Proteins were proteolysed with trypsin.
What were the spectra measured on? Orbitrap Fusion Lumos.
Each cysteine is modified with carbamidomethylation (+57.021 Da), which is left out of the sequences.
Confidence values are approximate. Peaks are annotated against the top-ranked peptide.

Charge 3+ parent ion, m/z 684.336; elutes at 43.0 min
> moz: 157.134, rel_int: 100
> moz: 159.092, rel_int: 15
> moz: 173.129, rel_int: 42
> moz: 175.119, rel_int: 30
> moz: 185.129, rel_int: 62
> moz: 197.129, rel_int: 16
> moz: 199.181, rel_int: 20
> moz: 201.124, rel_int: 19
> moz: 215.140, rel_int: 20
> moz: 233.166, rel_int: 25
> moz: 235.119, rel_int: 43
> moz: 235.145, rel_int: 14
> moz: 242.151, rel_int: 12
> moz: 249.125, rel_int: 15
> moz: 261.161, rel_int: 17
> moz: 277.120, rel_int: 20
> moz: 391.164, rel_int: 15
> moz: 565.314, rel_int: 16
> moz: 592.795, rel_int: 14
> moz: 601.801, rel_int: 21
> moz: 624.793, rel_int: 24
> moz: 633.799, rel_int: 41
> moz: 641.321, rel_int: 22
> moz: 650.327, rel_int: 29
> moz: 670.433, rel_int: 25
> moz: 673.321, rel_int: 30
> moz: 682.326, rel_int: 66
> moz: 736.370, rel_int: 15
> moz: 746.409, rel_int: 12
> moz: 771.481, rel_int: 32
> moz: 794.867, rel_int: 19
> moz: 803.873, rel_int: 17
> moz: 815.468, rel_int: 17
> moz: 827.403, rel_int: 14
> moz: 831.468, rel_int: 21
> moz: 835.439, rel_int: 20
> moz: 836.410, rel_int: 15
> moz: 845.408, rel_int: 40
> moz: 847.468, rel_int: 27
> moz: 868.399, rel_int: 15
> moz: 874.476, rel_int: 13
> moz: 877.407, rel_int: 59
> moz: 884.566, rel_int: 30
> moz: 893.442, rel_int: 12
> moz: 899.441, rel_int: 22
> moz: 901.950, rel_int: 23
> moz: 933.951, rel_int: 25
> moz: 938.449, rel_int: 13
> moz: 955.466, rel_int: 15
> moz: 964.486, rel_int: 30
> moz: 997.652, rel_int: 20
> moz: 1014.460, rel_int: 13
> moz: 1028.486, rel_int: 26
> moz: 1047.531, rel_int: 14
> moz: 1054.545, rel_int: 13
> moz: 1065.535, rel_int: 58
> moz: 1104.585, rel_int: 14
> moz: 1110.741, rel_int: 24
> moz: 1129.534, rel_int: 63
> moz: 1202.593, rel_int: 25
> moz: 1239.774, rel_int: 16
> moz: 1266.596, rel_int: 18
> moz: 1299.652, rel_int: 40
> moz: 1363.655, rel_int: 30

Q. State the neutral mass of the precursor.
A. Computed: 2049.986 Da. Method: (m/z − 1.00728) × 3.

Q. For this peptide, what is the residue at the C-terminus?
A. Arginine, written R.

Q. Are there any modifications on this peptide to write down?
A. Yes. Modification entry: oxidation on M13.

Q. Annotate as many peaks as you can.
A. 157.134 -> a2, 175.119 -> y1, 185.129 -> b2, 233.166 -> int IF-CO, 249.125 -> int FE-CO, 261.161 -> int IF, 277.120 -> int FE, 391.164 -> int FEN, 601.801 -> y10-CH4SO++, 624.793 -> y10-H2O++, 633.799 -> y10++, 650.327 -> y11-CH4SO++, 673.321 -> y11-H2O++, 682.326 -> y11++, 736.370 -> y6, 794.867 -> y13-H2O++, 803.873 -> y13++, 835.439 -> y7-CH4SO, 845.408 -> y14-CH4SO++, 868.399 -> y14-H2O++, 877.407 -> y14++, 899.441 -> y7, 901.950 -> y15-CH4SO++, 933.951 -> y15++, 964.486 -> y8-CH4SO, 1028.486 -> y8, 1065.535 -> y9-CH4SO, 1129.534 -> y9, 1202.593 -> y10-CH4SO, 1266.596 -> y10, 1299.652 -> y11-CH4SO, 1363.655 -> y11

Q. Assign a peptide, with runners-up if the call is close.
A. ALIFENPHTEYTM[+15.9949]EALR
Confidence: almost certain

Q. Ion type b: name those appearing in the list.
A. b2.

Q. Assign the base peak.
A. The identity of the m/z 157.134 peak is a2: the first 2 residues (AL), charge 1+, minus CO.